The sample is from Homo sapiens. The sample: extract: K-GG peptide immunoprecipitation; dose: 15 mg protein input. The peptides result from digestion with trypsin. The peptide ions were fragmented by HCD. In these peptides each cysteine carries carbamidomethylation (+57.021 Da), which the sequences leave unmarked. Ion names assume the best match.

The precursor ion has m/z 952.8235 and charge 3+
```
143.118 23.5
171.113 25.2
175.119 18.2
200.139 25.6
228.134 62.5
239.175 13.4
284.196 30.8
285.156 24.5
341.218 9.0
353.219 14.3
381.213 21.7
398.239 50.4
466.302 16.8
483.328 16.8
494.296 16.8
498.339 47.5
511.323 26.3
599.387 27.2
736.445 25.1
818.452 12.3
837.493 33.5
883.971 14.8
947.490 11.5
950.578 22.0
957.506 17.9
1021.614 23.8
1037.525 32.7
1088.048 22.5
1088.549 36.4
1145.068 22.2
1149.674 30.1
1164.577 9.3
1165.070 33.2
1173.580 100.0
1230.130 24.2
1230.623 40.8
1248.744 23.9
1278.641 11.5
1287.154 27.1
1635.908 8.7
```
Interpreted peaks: [(1173.580, "y(20)²⁺"), (228.134, "internal IN"), (398.239, "b(4)"), (498.339, "y(4)"), (1230.623, "y(21)²⁺ isotope"), (1088.549, "y(18)²⁺ isotope"), (837.493, "y(7)"), (1165.070, "y(20)-NH3²⁺"), (1037.525, "y(17)²⁺"), (284.196, "b(3)"), (1149.674, "y(10)"), (599.387, "y(5)"), (1287.154, "y(22)²⁺"), (511.323, "b(5)"), (200.139, "internal IN-CO"), (171.113, "b(2)"), (736.445, "y(6)"), (285.156, "internal NLG"), (1230.130, "y(21)²⁺"), (1248.744, "y(11)"), (1021.614, "y(9)"), (143.118, "a(2)"), (1088.048, "y(18)²⁺"), (1145.068, "y(19)²⁺"), (950.578, "y(8)"), (381.213, "b(4)-NH3"), (175.119, "y(1)"), (957.506, "y(16)²⁺"), (483.328, "a(5)"), (494.296, "b(5)-NH3"), (883.971, "y(15)²⁺"), (818.452, "y(14)²⁺"), (1164.577, "y(20)-H2O²⁺"), (341.218, "internal LIN"), (1635.908, "y(14)")]
Proposed peptides:
- GLINLGNTCFMNCIVQALTHTPLLR - more likely than not, 75%
- GLINLGNTCFMNCIVQALTHTPILR - less likely, 20%
Mass alone cannot separate the I and L versions.